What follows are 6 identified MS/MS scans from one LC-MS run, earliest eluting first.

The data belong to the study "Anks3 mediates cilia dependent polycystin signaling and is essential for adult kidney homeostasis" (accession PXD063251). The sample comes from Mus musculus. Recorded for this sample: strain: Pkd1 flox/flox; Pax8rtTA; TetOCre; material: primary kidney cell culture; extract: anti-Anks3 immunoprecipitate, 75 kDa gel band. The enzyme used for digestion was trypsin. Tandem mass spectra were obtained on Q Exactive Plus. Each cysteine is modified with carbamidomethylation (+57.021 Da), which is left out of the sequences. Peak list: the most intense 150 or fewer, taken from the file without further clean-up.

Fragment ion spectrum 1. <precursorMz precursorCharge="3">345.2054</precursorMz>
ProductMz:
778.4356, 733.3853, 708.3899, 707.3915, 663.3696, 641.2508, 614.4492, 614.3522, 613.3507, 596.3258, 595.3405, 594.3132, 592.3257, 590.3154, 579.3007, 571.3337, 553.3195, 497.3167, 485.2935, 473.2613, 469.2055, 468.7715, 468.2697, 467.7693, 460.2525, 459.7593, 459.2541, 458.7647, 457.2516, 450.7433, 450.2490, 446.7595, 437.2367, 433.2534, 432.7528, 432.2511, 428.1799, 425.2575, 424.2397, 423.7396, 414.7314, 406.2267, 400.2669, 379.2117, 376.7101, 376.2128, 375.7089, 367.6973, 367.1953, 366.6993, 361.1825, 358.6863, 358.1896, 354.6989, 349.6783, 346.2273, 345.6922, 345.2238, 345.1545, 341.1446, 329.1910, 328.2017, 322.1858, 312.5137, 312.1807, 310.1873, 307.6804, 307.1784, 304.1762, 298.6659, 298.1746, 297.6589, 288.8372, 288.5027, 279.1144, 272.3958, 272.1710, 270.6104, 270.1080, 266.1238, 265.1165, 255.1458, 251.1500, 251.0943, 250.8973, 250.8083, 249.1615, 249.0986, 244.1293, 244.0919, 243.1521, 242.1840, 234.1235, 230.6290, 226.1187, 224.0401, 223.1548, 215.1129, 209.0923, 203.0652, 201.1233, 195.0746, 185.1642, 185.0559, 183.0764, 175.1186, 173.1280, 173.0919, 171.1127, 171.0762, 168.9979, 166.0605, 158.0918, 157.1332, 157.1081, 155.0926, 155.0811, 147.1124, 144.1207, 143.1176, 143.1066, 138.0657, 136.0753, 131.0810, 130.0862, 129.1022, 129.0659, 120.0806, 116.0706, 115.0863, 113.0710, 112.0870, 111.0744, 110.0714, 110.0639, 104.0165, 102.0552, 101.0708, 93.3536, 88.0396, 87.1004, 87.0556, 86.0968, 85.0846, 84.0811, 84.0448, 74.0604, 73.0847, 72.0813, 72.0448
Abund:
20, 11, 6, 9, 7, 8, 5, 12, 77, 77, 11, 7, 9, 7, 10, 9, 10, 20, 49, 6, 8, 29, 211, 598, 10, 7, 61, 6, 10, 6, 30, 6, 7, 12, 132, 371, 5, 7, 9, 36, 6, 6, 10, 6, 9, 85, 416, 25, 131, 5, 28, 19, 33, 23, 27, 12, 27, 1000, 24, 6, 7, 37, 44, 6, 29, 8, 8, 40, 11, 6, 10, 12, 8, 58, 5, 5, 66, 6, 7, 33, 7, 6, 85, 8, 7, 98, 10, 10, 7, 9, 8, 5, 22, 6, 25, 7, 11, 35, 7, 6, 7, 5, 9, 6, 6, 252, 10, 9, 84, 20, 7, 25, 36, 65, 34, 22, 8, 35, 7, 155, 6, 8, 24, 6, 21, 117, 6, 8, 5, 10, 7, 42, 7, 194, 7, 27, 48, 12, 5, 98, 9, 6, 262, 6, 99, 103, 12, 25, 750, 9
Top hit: VALHQGRPR
Est. probability: 99%
Fragment matches: immonium V (72.0813) | immonium V iso1 (73.0847) | immonium Q-NH3 (84.0448) | immonium L/I (86.0968) | immonium L/I iso1 (87.1004) | immonium Q (101.0708) | immonium H (110.0714) | immonium H iso1 (111.0744) | immonium R-NH3 (112.0870) | a(2) (143.1176) | a(2) iso1 (144.1207) | y(1)-H2O (157.1081) | y(1)-NH3 (158.0918) | b(2) (171.1127) | y(1) (175.1186) | int LH-CO (223.1548) | y(4)++ (243.1521) | y(6)+++ (250.8083) | int LH (251.1500) | y(2)-NH3 (255.1458) | int HQ (266.1238) | y(2) (272.1710) | y(7)+++ (288.5027) | y(7)+++ iso1 (288.8372) | y(5)-NH3++ (298.6659) | y(5)++ (307.1784) | y(5)++ iso1 (307.6804) | y(8)+++ (312.1807) | y(8)+++ iso1 (312.5137) | int ALH (322.1858) | y(6)-NH3++ (367.1953) | y(6)-NH3++ iso1 (367.6973) | y(6)++ (375.7089) | y(6)++ iso1 (376.2128) | y(7)-NH3++ (423.7396) | y(7)-NH3++ iso1 (424.2397) | y(7)++ (432.2511) | y(7)++ iso1 (432.7528) | y(7)++ iso2 (433.2534) | y(8)-NH3++ (459.2541) | y(8)-NH3++ iso1 (459.7593) | y(8)++ (467.7693) | y(8)++ iso1 (468.2697) | y(8)++ iso2 (468.7715) | y(4) (485.2935) | y(5)-NH3 (596.3258) | y(5) (613.3507) | y(5) iso1 (614.3522) | y(6)-NH3 (733.3853)

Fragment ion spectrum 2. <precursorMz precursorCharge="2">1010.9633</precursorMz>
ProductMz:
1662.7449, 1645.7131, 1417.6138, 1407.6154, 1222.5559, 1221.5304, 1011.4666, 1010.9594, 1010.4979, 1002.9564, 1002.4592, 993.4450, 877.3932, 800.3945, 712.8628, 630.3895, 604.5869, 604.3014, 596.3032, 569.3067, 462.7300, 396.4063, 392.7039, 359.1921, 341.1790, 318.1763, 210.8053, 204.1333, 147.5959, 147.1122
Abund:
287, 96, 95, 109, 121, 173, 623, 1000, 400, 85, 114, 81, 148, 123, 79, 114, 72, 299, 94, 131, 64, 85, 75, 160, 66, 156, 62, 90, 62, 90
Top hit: KTEPSAWTQDTGDTNANGK
Est. probability: 90%
Fragment matches: y(1) (147.1122) | y(2) (204.1333) | y(3) (318.1763) | b(3)-H2O (341.1790) | b(3) (359.1921) | b(6)-H2O (596.3032) | y(6) (604.3014) | b(7) (800.3945) | y(9) (877.3932) | precursor-NH3++ (1002.4592) | precursor-NH3++ iso1 (1002.9564) | precursor++ (1010.9594) | precursor++ iso1 (1011.4666) | y(12) (1221.5304) | y(13) (1407.6154) | b(13) (1417.6138) | y(16)-NH3 (1645.7131) | y(16) (1662.7449)

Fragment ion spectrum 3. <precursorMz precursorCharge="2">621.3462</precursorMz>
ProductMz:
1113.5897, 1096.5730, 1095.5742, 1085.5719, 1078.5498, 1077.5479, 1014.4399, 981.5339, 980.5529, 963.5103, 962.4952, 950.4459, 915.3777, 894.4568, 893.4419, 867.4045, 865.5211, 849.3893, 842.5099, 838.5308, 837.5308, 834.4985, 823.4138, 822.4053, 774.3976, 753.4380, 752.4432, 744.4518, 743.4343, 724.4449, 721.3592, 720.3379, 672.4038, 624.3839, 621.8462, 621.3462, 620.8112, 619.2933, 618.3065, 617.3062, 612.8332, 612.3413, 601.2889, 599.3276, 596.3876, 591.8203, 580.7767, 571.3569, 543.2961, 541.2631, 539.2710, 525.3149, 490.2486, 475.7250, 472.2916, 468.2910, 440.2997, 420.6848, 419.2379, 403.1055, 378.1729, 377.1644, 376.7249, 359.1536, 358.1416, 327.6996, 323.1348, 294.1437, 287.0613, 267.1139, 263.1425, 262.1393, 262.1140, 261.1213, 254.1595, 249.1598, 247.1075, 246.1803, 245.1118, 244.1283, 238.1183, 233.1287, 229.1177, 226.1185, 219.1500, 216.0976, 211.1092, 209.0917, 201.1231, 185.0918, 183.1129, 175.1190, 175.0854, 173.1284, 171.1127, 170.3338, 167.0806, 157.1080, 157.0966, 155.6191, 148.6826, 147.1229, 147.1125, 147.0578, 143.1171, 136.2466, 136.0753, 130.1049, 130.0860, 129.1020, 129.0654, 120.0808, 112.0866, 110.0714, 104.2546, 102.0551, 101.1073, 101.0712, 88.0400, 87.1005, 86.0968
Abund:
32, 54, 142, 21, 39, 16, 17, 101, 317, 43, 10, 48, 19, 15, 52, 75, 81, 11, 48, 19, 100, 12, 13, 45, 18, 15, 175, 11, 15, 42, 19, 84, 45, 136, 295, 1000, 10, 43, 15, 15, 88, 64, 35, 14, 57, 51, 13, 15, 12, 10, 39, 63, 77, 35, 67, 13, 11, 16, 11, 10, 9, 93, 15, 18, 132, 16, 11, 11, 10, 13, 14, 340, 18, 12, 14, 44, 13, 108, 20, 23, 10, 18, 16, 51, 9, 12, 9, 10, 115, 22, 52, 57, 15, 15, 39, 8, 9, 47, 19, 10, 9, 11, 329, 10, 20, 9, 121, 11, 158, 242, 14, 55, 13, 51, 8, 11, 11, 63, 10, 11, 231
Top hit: RPTLGVQLDDK
Est. probability: 99%
Fragment matches: immonium L/I (86.0968) | immonium L/I iso1 (87.1005) | immonium D (88.0400) | immonium Q (101.0712) | immonium K (101.1073) | immonium R-NH3 (112.0866) | y(1)-H2O (129.1020) | y(1)-NH3 (130.0860) | y(1)-H2O iso1 (130.1049) | int LG-CO (143.1171) | y(1) (147.1125) | int GV (157.0966) | int LG (171.1127) | int LD-CO (201.1231) | int LD (229.1177) | y(2)-H2O (244.1283) | y(2)-NH3 (245.1118) | b(2) (254.1595) | y(2) (262.1393) | y(2) iso1 (263.1425) | y(3)-H2O (359.1536) | b(7)++ (376.7249) | y(3) (377.1644) | a(4) (440.2997) | b(4) (468.2910) | y(4) (490.2486) | b(5) (525.3149) | y(10)++ (543.2961) | a(6) (596.3876) | y(5)-NH3 (601.2889) | precursor-H2O++ (612.3413) | precursor-NH3++ (612.8332) | y(5) (618.3065) | precursor++ (621.3462) | precursor++ iso1 (621.8462) | b(6) (624.3839) | a(7) (724.4449) | b(7) (752.4432) | y(7) (774.3976) | a(8) (837.5308) | a(8) iso1 (838.5308) | b(8) (865.5211) | b(9)-NH3 (963.5103) | b(9) (980.5529) | b(10)-H2O (1077.5479) | b(10)-NH3 (1078.5498) | y(10) (1085.5719) | b(10) (1095.5742) | b(10) iso1 (1096.5730)
Probably co-isolated: YPSATSNTPFR, 2+, precursor 620.80. Ions: y(1) (175.1190) | b(2) (261.1213) | y(3) (419.2379) | y(6) (721.3592) | y(7) (822.4053) | y(8) (893.4419)

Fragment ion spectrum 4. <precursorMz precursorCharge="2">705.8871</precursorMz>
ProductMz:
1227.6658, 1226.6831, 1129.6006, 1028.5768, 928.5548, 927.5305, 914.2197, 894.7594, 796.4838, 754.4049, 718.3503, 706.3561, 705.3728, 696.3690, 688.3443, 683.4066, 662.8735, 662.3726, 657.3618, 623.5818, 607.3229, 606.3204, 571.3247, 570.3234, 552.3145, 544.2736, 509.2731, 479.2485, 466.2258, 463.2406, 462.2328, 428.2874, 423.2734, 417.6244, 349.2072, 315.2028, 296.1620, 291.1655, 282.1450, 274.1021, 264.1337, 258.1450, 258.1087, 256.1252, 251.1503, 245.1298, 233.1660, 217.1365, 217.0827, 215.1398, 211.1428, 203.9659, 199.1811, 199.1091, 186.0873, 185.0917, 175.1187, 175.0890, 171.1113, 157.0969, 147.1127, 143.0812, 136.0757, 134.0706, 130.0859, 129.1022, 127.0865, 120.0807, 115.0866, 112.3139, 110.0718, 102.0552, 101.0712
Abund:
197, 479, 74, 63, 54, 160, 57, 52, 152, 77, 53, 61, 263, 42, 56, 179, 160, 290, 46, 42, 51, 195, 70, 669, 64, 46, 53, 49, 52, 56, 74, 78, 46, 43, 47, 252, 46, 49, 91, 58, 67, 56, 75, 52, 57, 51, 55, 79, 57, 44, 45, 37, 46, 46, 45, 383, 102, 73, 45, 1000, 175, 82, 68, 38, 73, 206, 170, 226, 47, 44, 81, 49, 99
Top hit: SPPTTMLLPASPAK
Est. probability: 99%
Fragment matches: y(1)-H2O (129.1022) | y(1)-NH3 (130.0859) | y(1) (147.1127) | a(2) (157.0969) | int PT-CO (171.1113) | b(2) (185.0917) | int PT (199.1091) | int LP (211.1428) | int ML-CO (217.1365) | int ML (245.1298) | b(3)-H2O (264.1337) | b(3) (282.1450) | int PPT (296.1620) | y(3) (315.2028) | b(5)-H2O (466.2258) | y(6)-H2O (552.3145) | y(6) (570.3234) | y(6) iso1 (571.3247) | int PTTMLL (657.3618) | y(13)++ (662.3726) | y(13)++ iso1 (662.8735) | y(7) (683.4066) | y(8) (796.4838) | y(9) (927.5305) | y(10) (1028.5768) | y(12) (1226.6831)

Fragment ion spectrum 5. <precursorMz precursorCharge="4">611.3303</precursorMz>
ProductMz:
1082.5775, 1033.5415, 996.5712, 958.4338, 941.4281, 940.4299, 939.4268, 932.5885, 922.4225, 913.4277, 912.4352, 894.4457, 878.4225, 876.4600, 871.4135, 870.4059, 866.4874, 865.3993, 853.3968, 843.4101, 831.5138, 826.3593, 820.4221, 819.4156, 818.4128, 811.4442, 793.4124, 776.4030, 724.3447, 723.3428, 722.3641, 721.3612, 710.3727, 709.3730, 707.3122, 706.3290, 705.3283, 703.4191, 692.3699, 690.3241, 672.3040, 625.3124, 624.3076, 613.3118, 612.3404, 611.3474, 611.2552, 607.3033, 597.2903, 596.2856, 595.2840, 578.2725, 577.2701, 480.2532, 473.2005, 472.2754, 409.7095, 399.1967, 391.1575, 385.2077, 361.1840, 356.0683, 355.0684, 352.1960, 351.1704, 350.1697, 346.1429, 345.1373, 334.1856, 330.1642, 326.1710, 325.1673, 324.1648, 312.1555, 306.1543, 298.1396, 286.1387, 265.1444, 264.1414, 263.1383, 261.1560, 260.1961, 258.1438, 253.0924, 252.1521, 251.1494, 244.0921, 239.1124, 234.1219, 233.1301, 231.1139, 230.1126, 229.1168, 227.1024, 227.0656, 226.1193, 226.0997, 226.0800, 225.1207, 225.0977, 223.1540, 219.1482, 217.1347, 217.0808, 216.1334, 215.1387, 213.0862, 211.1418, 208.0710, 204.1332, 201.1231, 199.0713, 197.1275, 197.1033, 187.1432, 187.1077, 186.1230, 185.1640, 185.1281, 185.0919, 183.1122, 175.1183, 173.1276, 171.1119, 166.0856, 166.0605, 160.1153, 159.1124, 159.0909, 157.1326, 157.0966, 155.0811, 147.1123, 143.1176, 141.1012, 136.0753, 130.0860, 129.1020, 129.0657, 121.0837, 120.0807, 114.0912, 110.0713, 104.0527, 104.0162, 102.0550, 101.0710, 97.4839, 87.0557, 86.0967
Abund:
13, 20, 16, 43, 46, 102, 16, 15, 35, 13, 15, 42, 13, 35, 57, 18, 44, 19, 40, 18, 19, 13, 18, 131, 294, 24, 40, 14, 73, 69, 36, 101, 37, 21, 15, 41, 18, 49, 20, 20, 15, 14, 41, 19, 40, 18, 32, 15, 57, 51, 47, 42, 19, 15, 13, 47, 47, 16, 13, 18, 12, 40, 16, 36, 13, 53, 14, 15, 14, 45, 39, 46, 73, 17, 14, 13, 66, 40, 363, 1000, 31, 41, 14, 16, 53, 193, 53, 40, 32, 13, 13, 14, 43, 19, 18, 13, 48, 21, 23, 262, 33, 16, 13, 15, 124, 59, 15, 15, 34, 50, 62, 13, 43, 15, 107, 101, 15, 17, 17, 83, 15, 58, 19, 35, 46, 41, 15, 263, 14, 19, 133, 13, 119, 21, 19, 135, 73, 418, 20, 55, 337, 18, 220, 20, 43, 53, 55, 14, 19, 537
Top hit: SVVSHSLTTLGVEVSKPPPQHDK
Est. probability: 99%
Fragment matches: immonium L/I (86.0967) | immonium Q (101.0710) | immonium E (102.0550) | immonium H (110.0713) | y(1)-H2O (129.1020) | y(1)-NH3 (130.0860) | y(1) (147.1123) | a(2) (159.1124) | a(2) iso1 (160.1153) | b(2) (187.1077) | int GVE (286.1387) | int VSH-H2O (306.1543) | int VSH (324.1648) | y(6)++ (361.1840) | int GVEV (385.2077) | y(3) (399.1967) | y(7)++ (409.7095) | y(5) (624.3076) | y(5) iso1 (625.3124) | int PPPQHD (672.3040) | b(7)-H2O (692.3699) | y(13)++ (709.3730) | y(6) (721.3612) | y(6) iso1 (722.3641) | b(8)-H2O (793.4124) | y(7) (818.4128) | y(7) iso1 (819.4156) | y(7) iso2 (820.4221) | y(9) (1033.5415) | b(11) (1082.5775)

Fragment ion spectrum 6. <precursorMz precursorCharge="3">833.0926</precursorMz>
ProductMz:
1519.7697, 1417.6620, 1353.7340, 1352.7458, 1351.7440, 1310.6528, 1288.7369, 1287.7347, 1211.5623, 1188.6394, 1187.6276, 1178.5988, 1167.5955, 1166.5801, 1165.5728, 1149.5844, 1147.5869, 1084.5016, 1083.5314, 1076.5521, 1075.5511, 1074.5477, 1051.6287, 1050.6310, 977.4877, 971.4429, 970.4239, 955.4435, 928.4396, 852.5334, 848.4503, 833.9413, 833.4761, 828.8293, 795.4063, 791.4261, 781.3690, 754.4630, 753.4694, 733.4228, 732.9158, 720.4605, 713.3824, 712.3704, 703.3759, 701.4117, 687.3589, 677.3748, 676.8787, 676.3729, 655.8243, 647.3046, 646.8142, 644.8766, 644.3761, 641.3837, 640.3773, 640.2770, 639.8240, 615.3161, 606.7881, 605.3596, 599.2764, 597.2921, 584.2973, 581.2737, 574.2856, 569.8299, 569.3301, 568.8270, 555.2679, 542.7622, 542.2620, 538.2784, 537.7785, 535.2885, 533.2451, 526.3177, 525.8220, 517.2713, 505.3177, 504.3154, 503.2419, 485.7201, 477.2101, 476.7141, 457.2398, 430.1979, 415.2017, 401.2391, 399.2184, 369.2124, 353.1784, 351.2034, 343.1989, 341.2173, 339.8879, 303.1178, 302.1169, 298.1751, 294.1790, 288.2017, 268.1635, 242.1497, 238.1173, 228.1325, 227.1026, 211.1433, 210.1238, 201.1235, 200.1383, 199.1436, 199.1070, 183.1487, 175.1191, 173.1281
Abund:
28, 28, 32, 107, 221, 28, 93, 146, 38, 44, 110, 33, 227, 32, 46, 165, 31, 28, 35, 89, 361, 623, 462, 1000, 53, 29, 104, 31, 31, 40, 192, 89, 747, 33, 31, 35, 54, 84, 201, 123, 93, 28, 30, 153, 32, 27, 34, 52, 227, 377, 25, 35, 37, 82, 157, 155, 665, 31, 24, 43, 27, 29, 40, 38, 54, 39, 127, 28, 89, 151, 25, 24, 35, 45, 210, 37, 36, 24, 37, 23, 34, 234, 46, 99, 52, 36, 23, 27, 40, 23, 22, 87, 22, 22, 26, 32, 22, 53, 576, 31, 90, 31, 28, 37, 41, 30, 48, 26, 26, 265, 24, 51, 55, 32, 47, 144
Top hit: M[+15.9949]KYSTNTQIQVLPEGGETPIFK
Est. probability: 99%
Fragment matches: y(2) (294.1790) | int IQV (341.2173) | int TQI (343.1989) | int NTQI (457.2398) | b(8)-H2O++ (476.7141) | b(8)-NH3++ (477.2101) | b(8)++ (485.7201) | y(4) (504.3154) | y(4) iso1 (505.3177) | b(9)-H2O++ (533.2451) | y(10)++ (537.7785) | y(10)++ iso1 (538.2784) | b(9)++ (542.2620) | b(9)++ iso1 (542.7622) | b(10)-H2O++ (597.2921) | y(5) (605.3596) | b(11)-H2O++ (646.8142) | b(11)-NH3++ (647.3046) | b(11)++ (655.8243) | b(12)++ (712.3704) | y(7) (791.4261) | y(8) (848.4503) | b(8) (970.4239) | y(9) (977.4877) | y(10) (1074.5477) | y(10) iso1 (1075.5511) | y(10) iso2 (1076.5521) | b(9) (1083.5314) | y(11) (1187.6276) | y(11) iso1 (1188.6394) | b(10) (1211.5623) | b(11) (1310.6528)